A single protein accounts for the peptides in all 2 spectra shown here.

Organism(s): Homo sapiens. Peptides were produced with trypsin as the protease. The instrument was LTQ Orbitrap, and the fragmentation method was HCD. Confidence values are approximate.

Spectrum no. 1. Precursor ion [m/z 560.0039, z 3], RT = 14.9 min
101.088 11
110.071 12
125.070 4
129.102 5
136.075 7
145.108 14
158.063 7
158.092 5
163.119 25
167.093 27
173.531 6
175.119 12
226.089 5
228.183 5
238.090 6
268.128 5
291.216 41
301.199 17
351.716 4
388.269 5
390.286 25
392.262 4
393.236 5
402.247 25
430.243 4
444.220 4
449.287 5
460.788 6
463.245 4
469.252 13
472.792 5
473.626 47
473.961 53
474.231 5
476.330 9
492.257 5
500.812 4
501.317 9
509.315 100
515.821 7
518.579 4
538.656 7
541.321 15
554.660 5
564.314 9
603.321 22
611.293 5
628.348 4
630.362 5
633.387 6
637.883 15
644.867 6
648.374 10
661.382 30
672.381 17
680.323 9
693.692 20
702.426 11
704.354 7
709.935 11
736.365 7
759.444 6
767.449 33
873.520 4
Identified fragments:
291.216  y1 +K(itraq4)
390.286  y2 +V
648.374  y4 +EE
460.788  y5^2 +K(itraq4)
509.315  y6^2 +P
709.935  y8^2 +K(itraq4)E
473.626  y8^3
661.382  b3 +(itraq4)-DK(itraq4)E
515.821  b5^2 +PK(itraq4)
644.867  b7^2 +EE
501.317  y3-18
630.362  y4-18
500.812  y6-17^2
633.387  a3
628.348  internal EPK(itraq4)E
473.961  y8^3 M+1
Candidate sequences:
* (itraq4)-DK(itraq4)EPK(itraq4)EEVK(itraq4), 0.99

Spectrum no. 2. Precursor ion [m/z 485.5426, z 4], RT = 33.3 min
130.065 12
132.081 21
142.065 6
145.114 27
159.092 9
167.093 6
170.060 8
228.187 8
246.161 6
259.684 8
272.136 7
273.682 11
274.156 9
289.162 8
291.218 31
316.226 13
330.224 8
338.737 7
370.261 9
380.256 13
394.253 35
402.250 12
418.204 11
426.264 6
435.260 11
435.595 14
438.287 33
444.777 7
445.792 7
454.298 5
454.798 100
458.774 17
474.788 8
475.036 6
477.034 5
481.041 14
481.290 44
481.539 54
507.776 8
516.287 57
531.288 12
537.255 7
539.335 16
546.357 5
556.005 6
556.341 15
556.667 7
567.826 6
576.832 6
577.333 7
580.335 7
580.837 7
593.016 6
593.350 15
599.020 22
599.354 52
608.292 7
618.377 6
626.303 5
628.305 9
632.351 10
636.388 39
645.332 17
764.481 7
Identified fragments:
291.218  y1 +K(itraq4)
438.287  y2 +F
539.335  y3 +T
636.388  y4 +P
454.798  y5^2 +K(itraq4)
576.832  y7^2 +ED
556.005  y10^3 +K(itraq4)LQ
274.156  b1 +(itraq4)-E
546.357  b2 +K(itraq4)
273.682  b2^2
330.224  b3^2 +L
394.253  b4^2 +Q
458.774  b5^2 +E
516.287  b6^2 +D
435.260  b7^3 +K(itraq4)
618.377  y4-18
445.792  y5-18^2
567.826  y7-18^2
632.351  y8-17^2
507.776  b6-17^2
246.161  a1
481.041  precursor-18^4
481.290  precursor-17^4
370.261  internal K(itraq4)P
435.595  b7^3 M+1
481.539  precursor-17^4 M+1
577.333  y7^2 M+1
Candidate sequences:
* (itraq4)-EK(itraq4)LQEDK(itraq4)PTFK(itraq4), 0.90

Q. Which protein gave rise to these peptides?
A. Caldesmon (CALD1, Q05682).

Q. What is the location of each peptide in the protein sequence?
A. EKLQEDKPTFK (449-459), DKEPKEEVK (471-479).

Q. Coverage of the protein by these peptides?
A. Coverage: 20 of 793 residues, 3%.